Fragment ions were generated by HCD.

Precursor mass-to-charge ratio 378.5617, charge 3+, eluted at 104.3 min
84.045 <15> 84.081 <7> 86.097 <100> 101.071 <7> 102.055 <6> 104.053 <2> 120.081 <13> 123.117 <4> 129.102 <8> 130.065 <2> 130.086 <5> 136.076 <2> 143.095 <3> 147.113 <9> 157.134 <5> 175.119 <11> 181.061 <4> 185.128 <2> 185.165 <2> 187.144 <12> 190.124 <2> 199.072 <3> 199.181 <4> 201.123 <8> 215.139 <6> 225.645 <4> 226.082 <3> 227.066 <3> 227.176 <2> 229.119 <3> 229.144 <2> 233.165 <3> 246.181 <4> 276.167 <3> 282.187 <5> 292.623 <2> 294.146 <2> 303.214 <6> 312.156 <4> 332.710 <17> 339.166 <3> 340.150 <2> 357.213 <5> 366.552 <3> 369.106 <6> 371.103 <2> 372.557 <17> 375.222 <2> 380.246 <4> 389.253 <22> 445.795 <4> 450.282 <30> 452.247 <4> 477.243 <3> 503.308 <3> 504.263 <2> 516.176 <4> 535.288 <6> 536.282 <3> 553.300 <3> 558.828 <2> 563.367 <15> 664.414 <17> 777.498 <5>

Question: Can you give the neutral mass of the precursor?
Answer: Neutral mass = 3 × (m/z − 1.00728) = 1132.663 Da.

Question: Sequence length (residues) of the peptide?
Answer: Its length is 9 residues.

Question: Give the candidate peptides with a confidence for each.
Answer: QDILTIFKR
Probability: 99%

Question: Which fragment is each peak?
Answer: 84.045 imm(Q-NH3), 84.081 imm(K-NH3), 86.097 imm(L/I), 101.071 a1, 120.081 imm(F), 175.119 y1, 187.144 int. LT-CO, 199.181 int. IL-CO, 201.123 int. DI-CO, 215.139 int. LT, 225.645 y3++, 226.082 b2-H2O, 227.066 b2-NH3, 227.176 int. IL, 229.119 int. DI, 282.187 y4++, 303.214 y2, 332.710 y5++, 339.166 b3-H2O, 340.150 b3-NH3, 372.557 p-H2O+++, 380.246 y6-H2O++, 389.253 y6++, 445.795 y7++, 450.282 y3, 452.247 b4-H2O, 503.308 y8++, 553.300 b5-H2O, 563.367 y4, 664.414 y5, 777.498 y6